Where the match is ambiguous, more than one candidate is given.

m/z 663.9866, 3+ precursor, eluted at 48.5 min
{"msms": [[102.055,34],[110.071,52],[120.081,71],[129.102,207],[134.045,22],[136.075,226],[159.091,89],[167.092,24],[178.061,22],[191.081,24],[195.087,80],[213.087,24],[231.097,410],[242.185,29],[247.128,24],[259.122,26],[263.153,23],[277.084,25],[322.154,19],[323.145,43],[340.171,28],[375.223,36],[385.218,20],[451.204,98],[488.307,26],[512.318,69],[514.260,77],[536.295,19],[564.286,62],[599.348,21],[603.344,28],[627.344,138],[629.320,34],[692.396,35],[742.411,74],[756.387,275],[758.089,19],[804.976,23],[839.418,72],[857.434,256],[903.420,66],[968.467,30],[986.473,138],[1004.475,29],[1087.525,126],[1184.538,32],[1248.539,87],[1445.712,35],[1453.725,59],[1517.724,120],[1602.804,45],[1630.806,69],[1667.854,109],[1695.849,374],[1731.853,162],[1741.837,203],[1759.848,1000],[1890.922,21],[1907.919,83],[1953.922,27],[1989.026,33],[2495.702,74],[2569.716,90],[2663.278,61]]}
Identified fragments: 134.05 [y1 +D]; 231.10 [y2 +P]; 629.32 [y5 +RLE]; 742.41 [y6 +I]; 857.43 [y7 +D]; 986.47 [y8 +E]; 1087.53 [y9 +T]; 385.22 [b3 +RVE]; 514.26 [b4 +E]; 627.34 [b5 +L]; 756.39 [b6 +E]; 903.42 [b7 +M[Oxidation]]; 1004.48 [b8 +T]; 1248.54 [b10 +ED]; 1517.72 [b12 +IR]; 1630.81 [b13 +L]; 1759.85 [b14 +E]; 213.09 [y2-H2O]; 839.42 [y7-H2O]; 968.47 [y8-H2O]; 120.08 [b2-NH3++]; 1184.54 [b10-CH4SO]; 1453.73 [b12-CH4SO]; 1695.85 [b14-CH4SO]; 1741.84 [b14-H2O]; 599.35 [a5]; 1602.80 [a13]; 1731.85 [a14]; 277.08 [internal-EM[Oxidation]]; 512.32 [internal-IRLE]; 102.06 [immonium E]
Peptide call: RVEELEM[Oxidation]TEDIRLEPD - secure
Chemical formula: C82H136N22O33S; Calculated monoisotopic mass: 1988.9361 Da; Intensity explained: 70%; Cleavages seen: 13 of 15; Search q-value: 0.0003; Protein: Golgi apparatus protein 1 (GLG1, A0AAA9SE43); Location: 840-855; Taxon: Bos taurus; Stretches of unproven order: R1-E3

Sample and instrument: Source organism: Bos taurus. Take into account that no protease digestion was applied to these peptides.